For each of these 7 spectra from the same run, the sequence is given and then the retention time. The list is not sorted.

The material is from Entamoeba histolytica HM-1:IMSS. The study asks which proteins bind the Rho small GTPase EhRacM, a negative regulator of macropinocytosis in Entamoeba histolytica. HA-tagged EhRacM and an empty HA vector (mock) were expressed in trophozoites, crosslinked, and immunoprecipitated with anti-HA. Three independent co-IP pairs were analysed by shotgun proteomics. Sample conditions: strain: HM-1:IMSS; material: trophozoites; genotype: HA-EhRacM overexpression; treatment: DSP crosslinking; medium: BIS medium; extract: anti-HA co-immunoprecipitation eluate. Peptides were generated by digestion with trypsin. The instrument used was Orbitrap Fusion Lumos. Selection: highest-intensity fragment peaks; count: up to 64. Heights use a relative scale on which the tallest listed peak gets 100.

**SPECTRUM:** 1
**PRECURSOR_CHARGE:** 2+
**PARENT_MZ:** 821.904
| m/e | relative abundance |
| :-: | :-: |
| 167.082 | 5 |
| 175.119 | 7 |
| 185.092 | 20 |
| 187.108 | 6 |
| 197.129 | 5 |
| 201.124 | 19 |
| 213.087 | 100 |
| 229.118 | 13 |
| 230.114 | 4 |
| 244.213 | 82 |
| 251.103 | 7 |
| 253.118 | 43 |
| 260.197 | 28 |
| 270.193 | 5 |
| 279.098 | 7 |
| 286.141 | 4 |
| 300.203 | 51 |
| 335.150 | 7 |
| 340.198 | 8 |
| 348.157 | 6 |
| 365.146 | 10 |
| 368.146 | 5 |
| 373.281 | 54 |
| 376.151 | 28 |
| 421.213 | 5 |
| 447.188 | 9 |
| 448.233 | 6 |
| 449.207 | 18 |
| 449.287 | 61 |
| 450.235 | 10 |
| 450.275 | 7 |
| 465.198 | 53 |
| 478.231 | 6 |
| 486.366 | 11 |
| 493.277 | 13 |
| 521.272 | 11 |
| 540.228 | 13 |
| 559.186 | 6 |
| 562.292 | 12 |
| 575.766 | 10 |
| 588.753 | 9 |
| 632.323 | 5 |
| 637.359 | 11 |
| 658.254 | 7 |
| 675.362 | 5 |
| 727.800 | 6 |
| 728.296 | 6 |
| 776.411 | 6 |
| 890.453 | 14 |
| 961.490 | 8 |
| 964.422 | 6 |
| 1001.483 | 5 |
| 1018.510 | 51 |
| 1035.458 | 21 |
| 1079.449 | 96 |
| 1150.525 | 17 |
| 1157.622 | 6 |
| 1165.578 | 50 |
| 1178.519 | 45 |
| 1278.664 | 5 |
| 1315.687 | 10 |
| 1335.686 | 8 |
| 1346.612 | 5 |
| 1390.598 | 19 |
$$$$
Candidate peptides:
1) SGYGLFGANTNLLC(cam)R, 0.99
Peak annotations:
1018.51,y9
1165.58,y10
890.45,y7
450.24,a5
365.15,b4
961.49,y8
1335.69,y12
335.15,y2
175.12,y1
776.41,y6
448.23,y3
478.23,b5
1001.48,y9-NH3
675.36,y5
1278.66,y11
RT (min): 72.9

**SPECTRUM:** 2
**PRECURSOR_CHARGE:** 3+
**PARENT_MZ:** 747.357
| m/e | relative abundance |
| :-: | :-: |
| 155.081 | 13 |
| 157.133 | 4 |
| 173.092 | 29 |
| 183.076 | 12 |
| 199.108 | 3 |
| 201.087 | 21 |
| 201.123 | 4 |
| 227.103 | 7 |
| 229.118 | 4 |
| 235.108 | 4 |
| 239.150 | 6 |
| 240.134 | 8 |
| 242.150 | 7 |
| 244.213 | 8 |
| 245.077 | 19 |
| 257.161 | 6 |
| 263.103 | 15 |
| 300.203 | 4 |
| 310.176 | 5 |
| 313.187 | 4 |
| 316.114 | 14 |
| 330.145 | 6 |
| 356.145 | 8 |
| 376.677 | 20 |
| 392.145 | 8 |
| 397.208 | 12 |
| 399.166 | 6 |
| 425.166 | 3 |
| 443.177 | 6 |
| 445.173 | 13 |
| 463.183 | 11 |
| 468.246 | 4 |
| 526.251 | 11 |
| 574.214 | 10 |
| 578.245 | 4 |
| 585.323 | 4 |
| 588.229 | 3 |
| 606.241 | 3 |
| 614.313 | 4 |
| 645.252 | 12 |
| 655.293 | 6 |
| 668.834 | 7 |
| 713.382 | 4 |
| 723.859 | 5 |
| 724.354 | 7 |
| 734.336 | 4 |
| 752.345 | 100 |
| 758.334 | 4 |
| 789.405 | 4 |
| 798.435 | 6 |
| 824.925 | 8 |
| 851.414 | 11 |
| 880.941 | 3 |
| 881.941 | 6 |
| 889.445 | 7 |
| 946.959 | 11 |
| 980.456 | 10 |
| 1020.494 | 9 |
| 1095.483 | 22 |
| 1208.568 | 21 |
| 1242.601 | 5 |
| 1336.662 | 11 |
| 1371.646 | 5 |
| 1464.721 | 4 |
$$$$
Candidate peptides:
1) EAFDEAIQKLDEVPEESYK, 0.99
Peak annotations:
752.35,y6
173.09,a2
1095.48,y9
201.09,b2
1208.57,y10
376.68,y6++
245.08,internal-DE
263.10,internal-FD
316.11,internal-DEA
445.17,b4-H2O
183.08,b2-H2O
397.21,y3
645.25,b6-H2O
1336.66,y11
851.41,y7
946.96,y16++
463.18,b4
526.25,y4
574.21,b5-H2O
980.46,y8
1020.49,y17++
392.15,internal-FDE
824.93,y14++
356.15,internal-PEE
668.83,y11++
724.35,y12-NH3++
227.10,internal-PE
889.45,y15++
242.15,internal-IQ
655.29,y5
330.15,b3-H2O
443.18,internal-PEES
257.16,internal-QK
310.18,y2
1371.65,b12-H2O
723.86,y12-H2O++
1242.60,b11-H2O
734.34,y6-H2O
789.41,y13++
313.19,internal-AIQ
1464.72,y12
758.33,b7-H2O
235.11,internal-FD-CO
229.12,internal-LD
201.12,internal-LD-CO
606.24,internal-PEESY
199.11,y3++
880.94,y15-NH3++
RT (min): 70.0

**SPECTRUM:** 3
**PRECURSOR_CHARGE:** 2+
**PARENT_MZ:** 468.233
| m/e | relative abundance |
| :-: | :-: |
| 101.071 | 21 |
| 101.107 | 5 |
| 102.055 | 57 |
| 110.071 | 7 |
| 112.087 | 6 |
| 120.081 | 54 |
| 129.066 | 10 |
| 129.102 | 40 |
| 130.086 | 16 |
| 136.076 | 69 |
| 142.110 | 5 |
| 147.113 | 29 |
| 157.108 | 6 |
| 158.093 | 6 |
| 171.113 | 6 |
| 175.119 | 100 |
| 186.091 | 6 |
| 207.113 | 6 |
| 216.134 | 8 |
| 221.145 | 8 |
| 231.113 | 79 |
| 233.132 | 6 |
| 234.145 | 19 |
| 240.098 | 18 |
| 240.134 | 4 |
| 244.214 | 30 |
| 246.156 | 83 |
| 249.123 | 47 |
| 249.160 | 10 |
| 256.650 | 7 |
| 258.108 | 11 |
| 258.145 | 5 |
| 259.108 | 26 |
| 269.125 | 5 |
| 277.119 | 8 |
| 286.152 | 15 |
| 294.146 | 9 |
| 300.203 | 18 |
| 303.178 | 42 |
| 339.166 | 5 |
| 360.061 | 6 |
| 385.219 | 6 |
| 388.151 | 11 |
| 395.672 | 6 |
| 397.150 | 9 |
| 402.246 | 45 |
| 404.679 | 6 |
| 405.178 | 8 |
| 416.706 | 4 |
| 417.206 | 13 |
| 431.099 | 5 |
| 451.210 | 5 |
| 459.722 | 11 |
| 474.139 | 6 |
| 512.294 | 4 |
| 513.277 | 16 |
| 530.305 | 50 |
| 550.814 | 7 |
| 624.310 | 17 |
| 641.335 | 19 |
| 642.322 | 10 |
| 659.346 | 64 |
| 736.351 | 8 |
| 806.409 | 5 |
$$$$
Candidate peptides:
1) EFEQVQR, 0.99
Peak annotations:
175.12,y1
659.35,y5
102.06,a1
120.08,Imm-F
530.31,y4
249.12,a2
402.25,y3
303.18,y2
259.11,b2-H2O
101.07,Imm-Q
641.34,y5-H2O
240.10,internal-EQ-H2O
513.28,y4-NH3
286.15,y2-NH3
388.15,b3-H2O
258.11,internal-EQ
459.72,precursor-NH3++
642.32,y5-NH3
405.18,internal-FEQ
277.12,b2
157.11,y1-H2O
158.09,y1-NH3
112.09,Imm-R-NH3
385.22,y3-NH3
806.41,y6
512.29,y4-H2O
RT (min): 29.7

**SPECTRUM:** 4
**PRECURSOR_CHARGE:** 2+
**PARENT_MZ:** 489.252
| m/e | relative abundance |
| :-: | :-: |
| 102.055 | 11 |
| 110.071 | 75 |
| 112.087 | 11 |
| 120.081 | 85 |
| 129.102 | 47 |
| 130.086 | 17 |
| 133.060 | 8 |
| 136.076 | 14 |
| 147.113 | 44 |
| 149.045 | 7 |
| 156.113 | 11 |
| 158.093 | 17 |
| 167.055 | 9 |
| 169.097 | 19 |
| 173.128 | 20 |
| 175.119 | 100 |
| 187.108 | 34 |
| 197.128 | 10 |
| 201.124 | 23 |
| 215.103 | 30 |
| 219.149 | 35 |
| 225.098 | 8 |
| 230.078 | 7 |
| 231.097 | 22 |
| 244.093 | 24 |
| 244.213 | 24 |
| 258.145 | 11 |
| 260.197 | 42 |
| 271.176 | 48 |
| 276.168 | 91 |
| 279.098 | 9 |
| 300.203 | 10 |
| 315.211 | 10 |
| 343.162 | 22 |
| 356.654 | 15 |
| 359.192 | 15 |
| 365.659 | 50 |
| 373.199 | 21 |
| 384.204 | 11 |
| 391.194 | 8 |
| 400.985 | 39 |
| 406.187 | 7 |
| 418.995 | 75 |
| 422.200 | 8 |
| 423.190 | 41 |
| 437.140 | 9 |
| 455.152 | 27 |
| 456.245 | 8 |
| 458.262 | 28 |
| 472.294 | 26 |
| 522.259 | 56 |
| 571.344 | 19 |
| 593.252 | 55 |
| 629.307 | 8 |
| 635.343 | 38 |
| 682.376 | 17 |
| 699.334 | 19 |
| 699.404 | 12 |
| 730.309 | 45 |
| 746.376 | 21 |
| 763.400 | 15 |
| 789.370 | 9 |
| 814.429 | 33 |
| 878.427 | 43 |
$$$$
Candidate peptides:
1) VDQIVM(ox)EK, 0.99
Peak annotations:
522.26,y4
129.10,y1-H2O
147.11,y1
878.43,y7
423.19,y3
635.34,y5
187.11,a2
814.43,y7-CH4SO
215.10,b2
458.26,y4-CH4SO
343.16,b3
746.38,y6-NH3
373.20,y6-H2O++
571.34,y5-CH4SO
130.09,y1-NH3
763.40,y6
359.19,y3-CH4SO
699.40,y6-CH4SO
102.06,Imm-E
258.15,y2-H2O
456.25,b4
RT (min): 29.0

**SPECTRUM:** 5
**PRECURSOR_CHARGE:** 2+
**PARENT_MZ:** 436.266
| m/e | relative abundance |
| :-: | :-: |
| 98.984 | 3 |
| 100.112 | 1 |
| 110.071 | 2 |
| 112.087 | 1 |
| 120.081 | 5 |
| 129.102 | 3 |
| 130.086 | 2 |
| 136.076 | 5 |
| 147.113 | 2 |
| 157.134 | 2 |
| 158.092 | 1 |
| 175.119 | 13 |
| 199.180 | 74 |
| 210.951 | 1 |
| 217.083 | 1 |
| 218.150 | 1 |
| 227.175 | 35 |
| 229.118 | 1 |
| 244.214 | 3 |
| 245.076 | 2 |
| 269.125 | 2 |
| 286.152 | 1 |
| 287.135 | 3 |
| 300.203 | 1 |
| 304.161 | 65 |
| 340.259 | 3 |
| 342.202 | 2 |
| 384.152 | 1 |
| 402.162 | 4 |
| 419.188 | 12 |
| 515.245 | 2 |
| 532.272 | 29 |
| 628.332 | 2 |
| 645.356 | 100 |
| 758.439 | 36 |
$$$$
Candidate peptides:
1) ILLLDER, 0.99
Peak annotations:
645.36,y5
199.18,a2
304.16,y2
758.44,y6
227.18,b2
532.27,y4
175.12,y1
419.19,y3
402.16,y3-NH3
287.14,y2-NH3
340.26,b3
628.33,y5-NH3
245.08,internal-DE
515.25,y4-NH3
342.20,internal-LLD
286.15,y2-H2O
158.09,y1-NH3
229.12,internal-LD
217.08,internal-DE-CO
112.09,Imm-R-NH3
RT (min): 58.9

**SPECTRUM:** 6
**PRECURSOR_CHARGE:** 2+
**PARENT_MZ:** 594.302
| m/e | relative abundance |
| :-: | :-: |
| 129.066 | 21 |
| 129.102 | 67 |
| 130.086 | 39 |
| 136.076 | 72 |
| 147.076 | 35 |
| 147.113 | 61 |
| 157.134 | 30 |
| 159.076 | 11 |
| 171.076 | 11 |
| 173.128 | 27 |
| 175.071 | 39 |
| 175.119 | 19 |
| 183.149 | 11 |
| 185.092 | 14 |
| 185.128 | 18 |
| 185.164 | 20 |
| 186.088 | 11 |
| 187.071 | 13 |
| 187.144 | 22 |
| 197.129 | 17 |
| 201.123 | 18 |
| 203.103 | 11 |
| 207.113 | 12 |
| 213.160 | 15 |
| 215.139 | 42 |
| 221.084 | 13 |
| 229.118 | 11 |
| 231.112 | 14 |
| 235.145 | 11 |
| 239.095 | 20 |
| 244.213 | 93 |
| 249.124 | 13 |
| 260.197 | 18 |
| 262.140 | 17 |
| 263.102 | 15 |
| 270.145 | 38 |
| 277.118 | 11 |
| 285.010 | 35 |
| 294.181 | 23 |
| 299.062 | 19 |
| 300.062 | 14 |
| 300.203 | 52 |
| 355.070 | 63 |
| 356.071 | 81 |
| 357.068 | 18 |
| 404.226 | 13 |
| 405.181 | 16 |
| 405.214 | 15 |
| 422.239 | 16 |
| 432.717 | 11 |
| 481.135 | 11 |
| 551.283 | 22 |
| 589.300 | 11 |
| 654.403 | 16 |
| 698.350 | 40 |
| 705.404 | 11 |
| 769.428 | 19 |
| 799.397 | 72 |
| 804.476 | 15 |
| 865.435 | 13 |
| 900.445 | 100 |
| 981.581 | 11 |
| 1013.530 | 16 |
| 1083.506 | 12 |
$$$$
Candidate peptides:
1) SSLTTFEQFK, 0.99
Peak annotations:
900.45,y7
799.40,y6
129.10,y1-H2O
147.11,y1
698.35,y5
130.09,y1-NH3
175.07,b2
270.15,b3-H2O
147.08,a2
294.18,y2
551.28,y4
422.24,y3
1013.53,y8
405.21,y3-NH3
404.23,y3-H2O
RT (min): 60.2

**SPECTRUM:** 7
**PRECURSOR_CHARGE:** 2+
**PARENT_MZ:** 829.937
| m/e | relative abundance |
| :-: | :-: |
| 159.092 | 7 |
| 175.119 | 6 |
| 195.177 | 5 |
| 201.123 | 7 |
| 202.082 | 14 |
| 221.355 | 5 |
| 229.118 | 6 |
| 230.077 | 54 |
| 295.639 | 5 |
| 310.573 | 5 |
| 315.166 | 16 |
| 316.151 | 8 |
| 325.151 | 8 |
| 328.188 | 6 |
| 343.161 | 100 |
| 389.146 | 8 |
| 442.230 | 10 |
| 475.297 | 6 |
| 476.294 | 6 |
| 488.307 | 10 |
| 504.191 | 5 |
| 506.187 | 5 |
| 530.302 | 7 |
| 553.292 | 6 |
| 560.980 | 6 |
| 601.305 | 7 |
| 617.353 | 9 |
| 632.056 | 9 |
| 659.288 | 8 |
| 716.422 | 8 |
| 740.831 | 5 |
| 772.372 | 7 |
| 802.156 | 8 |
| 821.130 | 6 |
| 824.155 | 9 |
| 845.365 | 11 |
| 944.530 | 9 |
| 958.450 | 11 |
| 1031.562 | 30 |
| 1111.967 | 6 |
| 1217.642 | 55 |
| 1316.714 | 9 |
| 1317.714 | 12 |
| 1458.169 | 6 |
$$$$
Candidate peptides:
1) NDLVWSDIVEDIIK, 0.99
Peak annotations:
343.16,b3
1217.64,y10
230.08,b2
1031.56,y9
315.17,a3
202.08,a2
1317.71,y11 isotope
488.31,y4
442.23,b4
944.53,y8
1316.71,y11
617.35,y5
316.15,internal-SDI
389.15,internal-WSD
716.42,y6
325.15,b3-H2O
159.09,Imm-W
201.12,internal-DL-CO
328.19,internal-DLV
229.12,internal-DL
RT (min): 90.9